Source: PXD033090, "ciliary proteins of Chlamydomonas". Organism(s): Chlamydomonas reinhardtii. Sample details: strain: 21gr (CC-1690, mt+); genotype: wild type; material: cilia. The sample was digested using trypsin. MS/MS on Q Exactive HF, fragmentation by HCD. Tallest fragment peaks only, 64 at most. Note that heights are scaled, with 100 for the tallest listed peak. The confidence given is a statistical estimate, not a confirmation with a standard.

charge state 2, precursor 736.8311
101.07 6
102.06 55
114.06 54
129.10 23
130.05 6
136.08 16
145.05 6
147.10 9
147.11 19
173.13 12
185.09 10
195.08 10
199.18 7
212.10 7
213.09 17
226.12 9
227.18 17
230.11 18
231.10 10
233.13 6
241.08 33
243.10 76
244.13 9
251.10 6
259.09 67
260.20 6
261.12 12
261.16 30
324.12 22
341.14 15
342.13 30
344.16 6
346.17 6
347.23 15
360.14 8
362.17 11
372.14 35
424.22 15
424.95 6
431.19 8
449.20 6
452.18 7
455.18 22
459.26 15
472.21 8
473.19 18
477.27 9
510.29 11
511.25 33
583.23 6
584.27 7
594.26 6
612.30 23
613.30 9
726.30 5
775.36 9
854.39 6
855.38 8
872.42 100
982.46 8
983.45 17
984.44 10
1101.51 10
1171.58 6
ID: (ac)-AEETQPYTSYNK
Probability correct: 99%
Modified residues: acetylation on the N-terminus
Molecular formula: C64H93N15O25
Calculated mass: 1471.6467 Da
Matched intensity: 77%
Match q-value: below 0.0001
Protein: Uncharacterized protein (CHLRE_02g095149v5, A0A2K3E1X6)
Protein's organism: Chlamydomonas reinhardtii
Fragment assignments:
101.07 → imm Q
102.06 → imm E
114.06 → b1+
129.10 → y1-H2O+
136.08 → imm Y
147.11 → y1+
212.10 → TQ-H2O internal
213.09 → ET-H2O internal
226.12 → QP internal
230.11 → TQ internal
231.10 → ET internal
233.13 → PY-CO internal
241.08 → EE-H2O internal
243.10 → b2+
244.13 → y2-NH3+
251.10 → SY internal
259.09 → EE internal
261.12 → PY internal
261.16 → y2+
342.13 → EET-H2O internal
344.16 → PYT-H2O internal
360.14 → EET internal
362.17 → PYT internal
372.14 → b3+
424.22 → y3+
449.20 → PYTS internal
455.18 → b4-H2O+
473.19 → b4+
511.25 → y4+
583.23 → b5-H2O+
612.30 → y5+
775.36 → y6+
854.39 → y7-H2O+
855.38 → y7-NH3+
872.42 → y7+
982.46 → y8-H2O+
983.45 → y8-NH3+
1101.51 → y9+